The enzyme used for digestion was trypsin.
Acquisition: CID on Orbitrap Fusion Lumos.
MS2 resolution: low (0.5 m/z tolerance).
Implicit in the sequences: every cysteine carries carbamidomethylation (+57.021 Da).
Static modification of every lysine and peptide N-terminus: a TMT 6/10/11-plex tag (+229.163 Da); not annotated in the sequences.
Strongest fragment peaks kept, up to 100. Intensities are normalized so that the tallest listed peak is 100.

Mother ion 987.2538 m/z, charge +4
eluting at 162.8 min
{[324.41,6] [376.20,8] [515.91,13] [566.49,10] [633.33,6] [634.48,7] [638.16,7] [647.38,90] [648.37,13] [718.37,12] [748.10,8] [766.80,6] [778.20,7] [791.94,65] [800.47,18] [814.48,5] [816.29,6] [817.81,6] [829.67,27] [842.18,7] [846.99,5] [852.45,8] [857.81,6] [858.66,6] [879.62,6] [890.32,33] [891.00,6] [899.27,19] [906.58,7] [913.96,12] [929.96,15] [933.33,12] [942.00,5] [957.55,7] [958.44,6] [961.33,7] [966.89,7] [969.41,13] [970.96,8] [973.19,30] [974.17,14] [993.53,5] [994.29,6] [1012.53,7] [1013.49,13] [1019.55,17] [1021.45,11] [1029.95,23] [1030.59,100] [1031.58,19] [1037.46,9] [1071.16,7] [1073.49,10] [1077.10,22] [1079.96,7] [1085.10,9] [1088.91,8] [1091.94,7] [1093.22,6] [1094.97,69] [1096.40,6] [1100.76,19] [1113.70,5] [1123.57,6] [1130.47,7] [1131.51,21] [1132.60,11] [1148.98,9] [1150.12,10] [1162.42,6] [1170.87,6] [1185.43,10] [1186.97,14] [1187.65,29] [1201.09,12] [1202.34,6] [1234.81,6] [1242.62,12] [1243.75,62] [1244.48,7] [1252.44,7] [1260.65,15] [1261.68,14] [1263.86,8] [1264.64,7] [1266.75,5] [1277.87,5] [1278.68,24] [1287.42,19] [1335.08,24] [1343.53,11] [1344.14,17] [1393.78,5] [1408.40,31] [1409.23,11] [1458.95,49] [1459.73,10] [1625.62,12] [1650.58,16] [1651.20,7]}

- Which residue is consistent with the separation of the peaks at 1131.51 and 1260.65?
  For a gap of 129.14, the match is glutamate (E), with residue mass 129.04.

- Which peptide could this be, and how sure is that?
  #1 EQFM[Oxidation]ENHNPINSATSISNIISIETPNTAPSSK (prob. 99%)

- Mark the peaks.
  324.41,y4²⁺
376.20,y1
515.91,y8²⁺
566.49,y9²⁺
634.48,b3
647.38,y4
648.37,y4 isotope
718.37,y5
800.47,b11²⁺
879.62,b13²⁺
929.96,b14²⁺
933.33,y7
1012.53,y8-H2O
1029.95,b16²⁺
1030.59,y8
1031.58,y8 isotope
1073.49,b17²⁺
1094.97,y19²⁺
1113.70,y9-H2O
1131.51,y9
1132.60,y9 isotope
1186.97,b19²⁺
1242.62,y10-H2O
1243.75,b20²⁺
1260.65,y10
1261.68,y10 isotope
1287.42,b21²⁺
1344.14,b22²⁺
1408.40,b23²⁺
1458.95,b24²⁺
1650.58,b28²⁺

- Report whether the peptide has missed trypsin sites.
  None present.

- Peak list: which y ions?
  y1, y4, y5, y7, y8, y9, y10 and y19.

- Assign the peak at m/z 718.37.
  That peak, m/z 718.37, is y5: the last 5 residues (APSSK), charge 1+.